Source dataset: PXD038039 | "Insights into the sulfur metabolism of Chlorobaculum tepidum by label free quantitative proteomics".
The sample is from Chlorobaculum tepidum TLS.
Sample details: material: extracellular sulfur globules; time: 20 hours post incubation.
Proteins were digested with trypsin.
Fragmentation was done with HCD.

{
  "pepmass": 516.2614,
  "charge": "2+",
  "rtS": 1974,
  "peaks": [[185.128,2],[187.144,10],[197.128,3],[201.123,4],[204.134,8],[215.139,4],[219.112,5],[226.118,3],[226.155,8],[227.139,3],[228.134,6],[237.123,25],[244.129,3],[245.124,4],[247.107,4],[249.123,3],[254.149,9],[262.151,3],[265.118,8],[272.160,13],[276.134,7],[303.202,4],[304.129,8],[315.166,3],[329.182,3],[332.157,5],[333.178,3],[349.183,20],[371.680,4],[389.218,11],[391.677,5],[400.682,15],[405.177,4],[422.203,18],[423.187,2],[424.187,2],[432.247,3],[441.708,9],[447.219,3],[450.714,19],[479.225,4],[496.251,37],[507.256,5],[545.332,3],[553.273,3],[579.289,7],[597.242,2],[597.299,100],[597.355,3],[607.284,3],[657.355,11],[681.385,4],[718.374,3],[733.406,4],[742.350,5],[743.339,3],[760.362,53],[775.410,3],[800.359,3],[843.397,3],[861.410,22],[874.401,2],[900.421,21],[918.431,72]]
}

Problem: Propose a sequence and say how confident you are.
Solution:
1) LGTYTFSSR: 99%

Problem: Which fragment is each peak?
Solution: 597.299 y5, 918.431 y8, 760.362 y6, 496.251 y4, 237.123 internal-TY-CO, 861.410 y7, 900.421 y8-H2O, 349.183 y3, 450.714 y8-H2O++, 422.203 y7-H2O++, 272.160 b3, 254.149 b3-H2O, 265.118 internal-TY, 579.289 y5-H2O, 332.157 y3-NH3, 507.256 precursor-H2O++, 742.350 y6-H2O, 245.124 y2-NH3, 479.225 y4-NH3, 247.107 internal-TY-H2O, 371.680 y6-H2O++, 262.151 y2, 743.339 y6-NH3, 249.123 internal-TF, 843.397 y7-H2O, 423.187 internal-GTYT

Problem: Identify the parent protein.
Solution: Thiazole synthase (thiG, Q8KEJ1), residues 6 to 14.

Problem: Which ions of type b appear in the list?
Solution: b3.

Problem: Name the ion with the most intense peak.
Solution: That peak, m/z 597.299, is y5: the last 5 residues (TFSSR), charge 1+.